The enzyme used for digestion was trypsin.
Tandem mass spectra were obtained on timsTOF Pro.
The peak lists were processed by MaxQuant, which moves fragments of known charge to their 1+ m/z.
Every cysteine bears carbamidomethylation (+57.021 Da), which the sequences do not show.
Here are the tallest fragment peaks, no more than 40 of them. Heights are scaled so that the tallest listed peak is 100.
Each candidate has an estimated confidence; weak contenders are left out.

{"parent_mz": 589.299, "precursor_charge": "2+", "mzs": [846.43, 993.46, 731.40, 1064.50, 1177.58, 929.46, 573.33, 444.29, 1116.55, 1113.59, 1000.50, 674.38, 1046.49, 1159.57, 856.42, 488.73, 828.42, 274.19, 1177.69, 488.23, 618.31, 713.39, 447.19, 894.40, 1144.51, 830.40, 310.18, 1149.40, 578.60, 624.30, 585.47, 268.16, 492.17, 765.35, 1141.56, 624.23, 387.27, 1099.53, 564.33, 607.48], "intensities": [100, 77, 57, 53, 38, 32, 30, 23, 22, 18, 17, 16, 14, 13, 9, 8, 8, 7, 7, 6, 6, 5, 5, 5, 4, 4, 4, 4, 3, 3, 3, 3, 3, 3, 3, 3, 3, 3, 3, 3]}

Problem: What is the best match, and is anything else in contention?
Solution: IAM[Oxidation]DGTEGLVR
Certainty: very strong, 99%
Also possible: nothing close

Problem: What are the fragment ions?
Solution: 268.16 b3-CH4SO, 274.19 y2, 387.27 y3, 444.29 y4, 447.19 b4, 488.23 y9-H2O++, 573.33 y5, 674.38 y6, 713.39 y7-H2O, 731.40 y7, 828.42 y8-H2O, 846.43 y8, 929.46 y9-CH4SO, 993.46 y9, 1000.50 y10-CH4SO, 1046.49 y10-H2O, 1064.50 y10, 1177.58 p